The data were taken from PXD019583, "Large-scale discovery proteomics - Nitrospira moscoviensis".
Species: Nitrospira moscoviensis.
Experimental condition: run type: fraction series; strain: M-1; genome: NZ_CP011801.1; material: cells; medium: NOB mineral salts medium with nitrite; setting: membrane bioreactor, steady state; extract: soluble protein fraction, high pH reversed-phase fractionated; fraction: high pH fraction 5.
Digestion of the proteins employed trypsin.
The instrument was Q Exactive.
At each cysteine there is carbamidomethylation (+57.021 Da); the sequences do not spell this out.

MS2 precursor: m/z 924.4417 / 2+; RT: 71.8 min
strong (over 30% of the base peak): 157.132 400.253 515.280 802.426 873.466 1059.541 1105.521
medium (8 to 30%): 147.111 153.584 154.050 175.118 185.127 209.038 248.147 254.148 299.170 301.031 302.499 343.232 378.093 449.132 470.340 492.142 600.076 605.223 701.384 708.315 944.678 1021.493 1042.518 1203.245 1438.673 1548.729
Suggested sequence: AIDDM(ox)NLWATSVN(deam)GPVK [0.99]
Molecular formula: C80H126N20O28S
Theoretical neutral mass: 1846.8771 Da
Precursor mass error: -4.5 ppm
Protein match: Plastocyanin-like domain-containing protein (NITMOv2_3660, A0A0K2GHG0)
Residues: 456-472
Observed mass: 1846.869 Da
Residues the ladder does not order: A1-I2, D4-L7, S11-V12, P15-V16
Fragment assignments:
147.111 y1+
157.132 a2+
185.127 b2+
254.148 internal GPV
343.232 y3+
378.093 internal DDM(ox)
400.253 y4+
515.280 y5+
701.384 y7+
802.426 y8+
873.466 y9+
1042.518 y10-NH3+
1059.541 y10+
1548.729 y14+